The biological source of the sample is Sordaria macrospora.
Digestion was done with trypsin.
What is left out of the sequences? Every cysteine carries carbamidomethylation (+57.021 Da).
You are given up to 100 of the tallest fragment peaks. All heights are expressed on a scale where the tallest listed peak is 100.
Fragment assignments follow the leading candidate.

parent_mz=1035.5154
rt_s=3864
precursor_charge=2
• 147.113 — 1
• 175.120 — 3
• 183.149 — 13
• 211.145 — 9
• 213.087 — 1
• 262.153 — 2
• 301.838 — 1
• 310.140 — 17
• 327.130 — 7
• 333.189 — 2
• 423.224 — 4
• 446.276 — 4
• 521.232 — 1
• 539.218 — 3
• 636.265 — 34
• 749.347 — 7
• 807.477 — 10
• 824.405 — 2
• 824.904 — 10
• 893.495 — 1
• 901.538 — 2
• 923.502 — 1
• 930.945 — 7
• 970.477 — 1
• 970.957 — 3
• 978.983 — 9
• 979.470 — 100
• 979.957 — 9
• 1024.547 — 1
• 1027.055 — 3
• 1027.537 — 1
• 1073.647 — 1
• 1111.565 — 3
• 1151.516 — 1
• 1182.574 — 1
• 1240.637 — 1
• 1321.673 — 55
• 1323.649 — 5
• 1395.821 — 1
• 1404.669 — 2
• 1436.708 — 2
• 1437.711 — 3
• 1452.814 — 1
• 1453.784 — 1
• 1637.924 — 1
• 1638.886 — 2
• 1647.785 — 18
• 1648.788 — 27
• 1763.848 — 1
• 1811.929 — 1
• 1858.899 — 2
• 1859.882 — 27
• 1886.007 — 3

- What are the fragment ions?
  175.120 → y1 +R
262.153 → y2 +S
333.189 → y3 +A
446.276 → y4 +L
807.477 → y7 +TFI
1321.673 → y12
1436.708 → y13 +D
1647.785 → y15 +PN
824.405 → y15++
1859.882 → y17 +PD
978.983 → y18++ +P
211.145 → b2 +IP
423.224 → b4 +PD
749.347 → b7 +PND
183.149 → a2
310.140 → int(PPD)
327.130 → int(DPN)
636.265 → int(PPDPND)
1437.711 → y13 13C
1648.788 → y15 13C

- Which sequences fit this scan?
  IPPDPNDPNSTDTFILASR
Estimated confidence: high

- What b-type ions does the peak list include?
  b2, b4 and b7.